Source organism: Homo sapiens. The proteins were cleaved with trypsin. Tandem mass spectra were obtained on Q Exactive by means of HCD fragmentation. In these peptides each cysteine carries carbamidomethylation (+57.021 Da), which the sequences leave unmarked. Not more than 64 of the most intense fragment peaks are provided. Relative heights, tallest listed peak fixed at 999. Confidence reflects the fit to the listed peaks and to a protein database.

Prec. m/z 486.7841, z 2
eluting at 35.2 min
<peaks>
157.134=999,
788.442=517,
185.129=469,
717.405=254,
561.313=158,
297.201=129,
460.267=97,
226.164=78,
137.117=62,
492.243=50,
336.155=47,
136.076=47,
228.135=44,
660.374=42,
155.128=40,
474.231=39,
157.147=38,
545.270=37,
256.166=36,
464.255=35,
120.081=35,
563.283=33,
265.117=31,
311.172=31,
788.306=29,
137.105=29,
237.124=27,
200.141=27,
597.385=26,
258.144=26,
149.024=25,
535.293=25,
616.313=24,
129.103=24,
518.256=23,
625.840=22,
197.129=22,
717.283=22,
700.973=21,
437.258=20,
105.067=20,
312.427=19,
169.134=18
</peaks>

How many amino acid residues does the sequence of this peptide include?
The peptide is 10 residues long.

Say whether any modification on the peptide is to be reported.
Yes, this peptide has a heavy SILAC label on K10.

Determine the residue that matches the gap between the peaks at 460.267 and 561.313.
It works out to 101.046, which fits threonine (T) (residue mass 101.048).

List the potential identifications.
ALAGVTYAAK[Label:13C(6)15N(2)] (almost certain)

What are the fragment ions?
157.134 a2, 788.442 y8, 185.129 b2, 717.405 y7, 561.313 y5, 297.201 y3, 460.267 y4, 226.164 y2, 137.117 y1-18, 336.155 int. TYA, 136.076 immonium Y, 228.135 int. AGV, 155.128 y1, 256.166 b3, 265.117 int. TY, 237.124 int. TY-28, 258.144 int. GVT